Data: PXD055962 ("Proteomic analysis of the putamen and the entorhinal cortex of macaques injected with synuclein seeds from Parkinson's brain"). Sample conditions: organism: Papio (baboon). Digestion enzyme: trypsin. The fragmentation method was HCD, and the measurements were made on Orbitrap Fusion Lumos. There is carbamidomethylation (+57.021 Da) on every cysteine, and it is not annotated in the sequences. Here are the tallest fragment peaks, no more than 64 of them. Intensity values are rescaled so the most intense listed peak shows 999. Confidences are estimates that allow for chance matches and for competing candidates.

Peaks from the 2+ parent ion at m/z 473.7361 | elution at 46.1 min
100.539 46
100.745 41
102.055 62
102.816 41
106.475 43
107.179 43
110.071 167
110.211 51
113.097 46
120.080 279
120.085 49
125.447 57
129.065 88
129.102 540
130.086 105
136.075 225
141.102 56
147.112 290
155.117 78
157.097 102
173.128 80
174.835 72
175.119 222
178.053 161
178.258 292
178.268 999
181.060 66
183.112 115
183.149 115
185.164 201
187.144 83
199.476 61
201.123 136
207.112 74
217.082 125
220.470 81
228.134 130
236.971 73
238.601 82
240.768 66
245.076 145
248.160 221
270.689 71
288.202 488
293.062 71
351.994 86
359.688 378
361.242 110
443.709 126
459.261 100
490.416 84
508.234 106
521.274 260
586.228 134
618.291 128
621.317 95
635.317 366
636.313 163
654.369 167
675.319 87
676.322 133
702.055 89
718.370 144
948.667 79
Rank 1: [-17.0265]-QSLNCLTK
Est. probability: 99%
PTMs: cyclisation to pyroglutamate on the N-terminus; Formula: C39H67N11O14S; From protein: Glutathione S-transferase LANCL1 (LANCL1, A0A096MVE3); Precursor neutral mass: 945.458 Da; Residues whose order the peaks leave open: Q1-L3
Annotation: 129.102 = y1-H2O; 130.086 = y1-NH3; 147.112 = y1; 181.060 = b2-H2O; 248.160 = y2; 361.242 = y3; 521.274 = y4; 586.228 = b5; 618.291 = y5-NH3; 635.317 = y5